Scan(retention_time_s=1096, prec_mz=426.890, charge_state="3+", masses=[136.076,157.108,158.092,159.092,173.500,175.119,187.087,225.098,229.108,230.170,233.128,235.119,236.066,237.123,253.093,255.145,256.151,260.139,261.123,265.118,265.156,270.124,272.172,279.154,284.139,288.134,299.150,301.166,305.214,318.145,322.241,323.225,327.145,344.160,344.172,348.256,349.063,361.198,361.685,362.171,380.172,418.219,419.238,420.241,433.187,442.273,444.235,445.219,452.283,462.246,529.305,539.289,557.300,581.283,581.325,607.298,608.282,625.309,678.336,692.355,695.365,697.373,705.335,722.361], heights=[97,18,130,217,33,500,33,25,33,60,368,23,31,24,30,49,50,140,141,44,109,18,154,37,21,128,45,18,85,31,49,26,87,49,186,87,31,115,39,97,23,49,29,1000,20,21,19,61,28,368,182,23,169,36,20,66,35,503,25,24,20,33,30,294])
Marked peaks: 136.076 = imm(Y); 157.108 = y1-H2O; 158.092 = y1-NH3; 159.092 = imm(W); 175.119 = y1; 233.128 = internal PY-CO; 235.119 = internal HP; 237.123 = internal YT-CO; 260.139 = internal TW-CO; 261.123 = internal PY; 265.118 = internal YT; 270.124 = internal TW-H2O; 279.154 = b2²⁺; 288.134 = internal TW; 305.214 = cleaved tag; 344.160 = internal PYT-H2O; 344.172 = y2-NH3; 361.198 = y2; 361.685 = y5²⁺; 362.171 = internal PYT; 420.241 = b1; 444.235 = y3-H2O; 445.219 = y3-NH3; 462.246 = y3; 529.305 = a2; 539.289 = b2-H2O; 557.300 = b2; 607.298 = y4-H2O; 608.282 = y4-NH3; 625.309 = y4; 705.335 = y5-NH3; 722.361 = y5
Top candidate: (tmtpro)-DHPYTWR [99%]
Formula: C53[13C]7H84N14[15N]2O15
Cleavages seen: 6 of 6

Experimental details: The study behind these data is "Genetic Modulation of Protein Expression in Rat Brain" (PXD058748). Taxon: Rattus norvegicus. Sample details: material: whole brain. Protein digestion was performed with trypsin. Instrument used: Orbitrap Fusion. Fragmentation used: HCD.